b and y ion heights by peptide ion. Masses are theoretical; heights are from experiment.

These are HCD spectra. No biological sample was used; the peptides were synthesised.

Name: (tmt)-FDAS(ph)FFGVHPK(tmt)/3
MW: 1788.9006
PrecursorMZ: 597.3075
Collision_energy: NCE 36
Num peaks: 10
237.168 4 y(2)++
305.697 11 y(3)++
376.276 18 y(1)
377.239 2 b(1)
383.742 1 y(5)++
473.328 100 y(2)
492.266 11 b(2)
563.303 4 b(3)
610.387 4 y(3)
766.477 1 y(5)

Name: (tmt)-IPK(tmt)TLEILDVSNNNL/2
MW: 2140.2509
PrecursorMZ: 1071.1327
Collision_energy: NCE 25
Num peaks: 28
246.145 3 y(2)
343.254 77 b(1)
360.188 8 y(3)
474.231 7 y(4)
561.263 21 y(5)
627.415 17 b(7)++
660.331 12 y(6)
683.957 20 b(8)++
741.471 100 b(9)++
775.358 6 y(7)
791.005 74 b(10)++
797.565 5 b(3)
834.521 29 b(11)++
888.442 8 y(8)
891.542 33 b(12)++
898.613 3 b(4)
900.009 16 y(14)++
948.564 50 b(13)++
1001.526 4 y(9)
1005.585 59 b(14)++
1011.697 10 b(5)
1140.739 17 b(6)
1253.823 15 b(7)
1366.907 14 b(8)
1481.934 17 b(9)
1581.003 15 b(10)
1668.035 5 b(11)
1799.011 9 y(14)

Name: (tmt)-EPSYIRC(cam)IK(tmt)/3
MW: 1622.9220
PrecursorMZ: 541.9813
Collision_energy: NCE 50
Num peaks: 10
359.213 100 b(1)
376.276 55 y(1)
456.266 17 b(2)
488.277 3 b(6)++
489.360 20 y(2)
543.298 59 b(3)
633.366 8 y(8)++
649.390 21 y(3)
706.361 33 b(4)
819.445 7 b(5)

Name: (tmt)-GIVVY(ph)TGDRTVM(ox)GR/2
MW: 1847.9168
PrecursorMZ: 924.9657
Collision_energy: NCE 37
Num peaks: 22
175.119 23 y(1)
232.140 23 y(2)
287.192 60 b(1)
379.176 4 y(3)
400.276 100 b(2)
478.244 3 y(4)
499.344 85 b(3)
579.292 10 y(5)
598.413 48 b(4)
635.823 9 b(9)++
686.347 5 b(10)++
735.393 15 y(6)
735.881 2 b(11)++
809.399 1 b(12)++
837.910 4 b(13)++
841.442 18 b(5)
942.490 6 b(6)
999.511 4 b(7)
1008.489 2 y(9)
1114.538 34 b(8)
1251.519 2 y(10)
1470.755 3 b(11)

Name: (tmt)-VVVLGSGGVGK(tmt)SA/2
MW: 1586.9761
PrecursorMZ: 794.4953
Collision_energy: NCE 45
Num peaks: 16
329.239 100 b(1)
428.307 74 b(2)
527.375 30 b(3)
534.345 4 y(3)
591.366 12 y(4)
640.460 6 b(4)
690.435 2 y(5)
697.481 4 b(5)
747.456 3 y(6)
784.513 2 b(6)
804.478 4 y(7)
841.534 1 b(7)
891.510 2 y(8)
898.556 3 b(8)
948.531 4 y(9)
1061.615 3 y(10)